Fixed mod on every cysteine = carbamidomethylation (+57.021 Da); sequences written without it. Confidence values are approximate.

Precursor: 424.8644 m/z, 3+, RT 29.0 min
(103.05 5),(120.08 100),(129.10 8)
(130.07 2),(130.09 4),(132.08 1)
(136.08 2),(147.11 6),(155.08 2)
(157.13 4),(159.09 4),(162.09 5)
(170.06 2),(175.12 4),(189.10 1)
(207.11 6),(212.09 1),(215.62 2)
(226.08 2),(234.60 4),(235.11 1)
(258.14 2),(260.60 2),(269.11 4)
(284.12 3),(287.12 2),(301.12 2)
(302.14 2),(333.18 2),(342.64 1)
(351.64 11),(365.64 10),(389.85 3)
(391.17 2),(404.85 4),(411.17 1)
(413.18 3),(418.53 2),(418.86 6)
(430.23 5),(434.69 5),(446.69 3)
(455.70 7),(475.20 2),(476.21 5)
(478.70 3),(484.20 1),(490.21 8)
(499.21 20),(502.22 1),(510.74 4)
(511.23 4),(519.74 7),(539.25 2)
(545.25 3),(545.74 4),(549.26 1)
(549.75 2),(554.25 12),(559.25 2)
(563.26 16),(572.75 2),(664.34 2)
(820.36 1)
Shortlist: {"FSSLQELPGEK with a calcium ion in place of two protons (+37.947 Da) (unlocalised)": "90%"}
Measured neutral mass: 1271.571 Da
Fragment ions: 120.08 -> imm F, 129.10 -> y1-18, 130.09 -> y1-17, 147.11 -> y1, 155.08 -> PG internal, 207.11 -> a2, 215.62 -> y4^2, 235.11 -> b2, 258.14 -> y2-18, 284.12 -> PGE internal, 333.18 -> y3, 411.17 -> y7-17^2, 418.86 -> parent-18^3, 430.23 -> y4, 510.74 -> y9-18^2, 511.23 -> y9-17^2, 519.74 -> y9^2, 554.25 -> y10-18^2, 563.26 -> y10^2, 820.36 -> y7-18

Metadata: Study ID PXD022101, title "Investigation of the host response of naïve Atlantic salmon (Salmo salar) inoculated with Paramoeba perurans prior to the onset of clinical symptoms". The biological material was derived from Salmo salar. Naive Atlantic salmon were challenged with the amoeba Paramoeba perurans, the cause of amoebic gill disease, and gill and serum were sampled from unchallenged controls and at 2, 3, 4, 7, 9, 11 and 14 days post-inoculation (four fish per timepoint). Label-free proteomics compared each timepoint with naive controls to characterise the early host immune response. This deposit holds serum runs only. Conditions of this sample: material: blood serum. enzyme=trypsin. Instrument: Q Exactive (fragmentation by HCD).